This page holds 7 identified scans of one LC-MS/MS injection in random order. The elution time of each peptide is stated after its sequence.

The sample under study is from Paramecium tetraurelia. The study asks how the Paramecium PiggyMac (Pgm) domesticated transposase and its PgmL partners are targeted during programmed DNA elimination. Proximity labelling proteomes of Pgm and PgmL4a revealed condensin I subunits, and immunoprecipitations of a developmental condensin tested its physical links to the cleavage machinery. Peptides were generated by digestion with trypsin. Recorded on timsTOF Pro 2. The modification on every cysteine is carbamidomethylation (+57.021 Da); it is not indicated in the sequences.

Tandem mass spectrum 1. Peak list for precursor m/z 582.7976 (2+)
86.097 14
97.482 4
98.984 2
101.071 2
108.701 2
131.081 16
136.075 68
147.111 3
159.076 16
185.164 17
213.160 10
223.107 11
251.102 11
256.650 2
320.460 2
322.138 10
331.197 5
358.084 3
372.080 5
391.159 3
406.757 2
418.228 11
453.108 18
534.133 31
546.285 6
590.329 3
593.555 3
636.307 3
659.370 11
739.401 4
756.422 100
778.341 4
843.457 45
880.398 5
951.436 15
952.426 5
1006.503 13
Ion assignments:
147.111 y1
331.197 y3
418.228 y4
546.285 y5
659.370 y6
756.422 y7
843.457 y8
159.076 b2
322.138 b3
739.401 y7-NH3
391.159 b4-H2O
131.081 a2
223.107 int YS-CO
251.102 int YS
86.097 immonium L/I
101.071 immonium Q
136.075 immonium Y
Peptide candidates:
1) SAYSPLQSPSK	confident, 99%
RT: 27.8 min

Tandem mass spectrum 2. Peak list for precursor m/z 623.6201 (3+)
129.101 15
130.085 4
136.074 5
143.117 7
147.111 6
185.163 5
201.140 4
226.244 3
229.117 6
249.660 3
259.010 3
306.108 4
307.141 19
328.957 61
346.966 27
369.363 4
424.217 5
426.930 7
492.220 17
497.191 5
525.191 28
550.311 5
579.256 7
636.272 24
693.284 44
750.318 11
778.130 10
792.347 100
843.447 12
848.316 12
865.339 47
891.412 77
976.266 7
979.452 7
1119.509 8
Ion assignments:
147.111 y1
307.141 y2
492.220 y4
579.256 y5
636.272 y6
750.318 y7
865.339 y8
525.191 b4
693.284 b6
792.347 b7
891.412 b8
129.101 y1-H2O
130.085 y1-NH3
848.316 y8-NH3
229.117 int ID
Peptide candidates:
1) (+42.01)-SEEHPAVVIDNGSGQCK	confident, 99%
RT: 34.2 min

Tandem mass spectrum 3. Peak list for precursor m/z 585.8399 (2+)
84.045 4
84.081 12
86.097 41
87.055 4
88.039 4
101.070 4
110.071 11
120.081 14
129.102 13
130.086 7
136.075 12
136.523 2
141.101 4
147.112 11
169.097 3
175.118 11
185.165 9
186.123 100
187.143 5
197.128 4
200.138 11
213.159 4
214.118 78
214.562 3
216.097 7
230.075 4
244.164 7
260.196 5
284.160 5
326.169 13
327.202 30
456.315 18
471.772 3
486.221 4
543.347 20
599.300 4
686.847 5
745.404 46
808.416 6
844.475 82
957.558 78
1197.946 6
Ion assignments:
147.112 y1
260.196 y2
456.315 y4
543.347 y5
745.404 y7
844.475 y8
957.558 y9
214.118 b2
327.202 b3
129.102 y1-H2O
130.086 y1-NH3
87.055 a1
186.123 a2
185.165 int VI-CO
197.128 int PV
213.159 int VI
284.160 int SPV
84.081 immonium K-NH3
86.097 immonium L/I
88.039 immonium D
Peptide candidates:
1) NVIVSDSPVIK	confident, 99%
RT: 41.8 min

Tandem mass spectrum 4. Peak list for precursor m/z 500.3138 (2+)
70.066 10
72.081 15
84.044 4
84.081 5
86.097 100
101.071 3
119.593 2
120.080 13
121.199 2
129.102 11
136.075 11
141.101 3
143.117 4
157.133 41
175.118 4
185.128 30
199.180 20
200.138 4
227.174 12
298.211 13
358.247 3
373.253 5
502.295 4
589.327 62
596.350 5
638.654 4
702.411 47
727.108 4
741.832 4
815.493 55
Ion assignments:
175.118 y1
373.253 y3
502.295 y4
589.327 y5
702.411 y6
815.493 y7
185.128 b2
298.211 b3
157.133 a2
199.180 int II-CO
227.174 int II
72.081 immonium V
84.044 immonium E-H2O
86.097 immonium L/I
Peptide candidates:
1) AIIISEVVR	confident, 99%
RT: 51.2 min

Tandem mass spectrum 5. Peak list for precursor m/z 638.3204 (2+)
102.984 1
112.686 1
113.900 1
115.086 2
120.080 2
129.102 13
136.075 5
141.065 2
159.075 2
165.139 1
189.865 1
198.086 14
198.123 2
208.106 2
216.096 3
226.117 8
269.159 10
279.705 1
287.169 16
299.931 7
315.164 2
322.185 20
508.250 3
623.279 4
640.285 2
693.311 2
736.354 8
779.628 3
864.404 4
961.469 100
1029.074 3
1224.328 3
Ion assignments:
322.185 y2
508.250 y4
623.279 y5
736.354 y6
961.469 y8
159.075 b2
216.096 b3
315.164 b4
141.065 b2-H2O
198.086 b3-H2O
287.169 a4
198.123 int PQ-CO
226.117 int PQ
640.285 int PQLDAD
120.080 immonium F
Peptide candidates:
1) GTGVPQLDADFR	confident, 99%
RT: 52.7 min

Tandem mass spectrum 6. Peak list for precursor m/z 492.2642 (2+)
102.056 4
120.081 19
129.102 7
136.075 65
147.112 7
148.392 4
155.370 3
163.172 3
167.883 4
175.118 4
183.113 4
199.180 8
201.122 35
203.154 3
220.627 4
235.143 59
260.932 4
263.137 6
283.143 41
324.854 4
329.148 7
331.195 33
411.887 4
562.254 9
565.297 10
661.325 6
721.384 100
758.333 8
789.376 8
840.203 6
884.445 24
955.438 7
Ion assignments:
147.112 y1
331.195 y3
565.297 y5
721.384 y7
884.445 y8
263.137 b2
129.102 y1-H2O
235.143 a2
120.081 immonium F
136.075 immonium Y
Peptide candidates:
1) VYGVSFPSK	confident, 98%
RT: 43.7 min

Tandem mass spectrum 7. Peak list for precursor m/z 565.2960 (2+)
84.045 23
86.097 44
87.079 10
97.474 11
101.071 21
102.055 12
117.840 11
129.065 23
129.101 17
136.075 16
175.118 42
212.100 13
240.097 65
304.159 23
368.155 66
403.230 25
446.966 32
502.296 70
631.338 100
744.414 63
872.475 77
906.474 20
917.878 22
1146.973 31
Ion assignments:
175.118 y1
304.159 y2
403.230 y3
502.296 y4
631.338 y5
744.414 y6
872.475 y7
240.097 b2-H2O
368.155 b3-H2O
102.055 a1
84.045 immonium E-H2O
86.097 immonium L/I
101.071 immonium Q
Peptide candidates:
1) EQQLEVVER	confident, 99%
RT: 28.8 min